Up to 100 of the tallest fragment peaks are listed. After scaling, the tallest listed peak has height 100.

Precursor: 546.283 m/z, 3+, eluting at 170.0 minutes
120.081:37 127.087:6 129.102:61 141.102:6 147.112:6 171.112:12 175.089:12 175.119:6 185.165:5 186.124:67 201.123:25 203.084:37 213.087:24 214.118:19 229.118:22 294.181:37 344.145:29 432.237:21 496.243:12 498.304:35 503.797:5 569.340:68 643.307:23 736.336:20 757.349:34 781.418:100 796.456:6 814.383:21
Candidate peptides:
* LRLDAPDVNFSDFK 99%
Modifications: none
Molecular formula: C74H113N19O23
Theoretical neutral mass: 1635.8257 Da
Matched intensity: 79%
Backbone bonds with an ion: 8 of 13
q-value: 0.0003
Source protein: DNA polymerase III subunit alpha (dnaEA, Q88MG5)
Observed mass: 1635.827 Da
Order taken from the database: L1-D4, P6-D7, S11-D12
Interpreted peaks: 120.081 imm F, 127.087 b2-NH3^2+, 129.102 y1-H2O, 147.112 y1, 186.124 int VN-CO, 201.123 int LD-CO, 213.087 int PD, 214.118 int VN, 229.118 int LD, 294.181 y2, 432.237 b8-NH3^2+, 496.243 y4, 498.304 b4, 569.340 b5, 643.307 y5, 757.349 y6, 781.418 b7

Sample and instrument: The sample was obtained from Pseudomonas putida KT2440. Conditions of this sample: strain: PaW85 (KT2440 isogenic); material: whole cells; genotype: truA deletion; medium: M9 glucose + casamino acids; time: mid-log phase. The sample was digested using trypsin. Spectra were acquired on LTQ Orbitrap XL.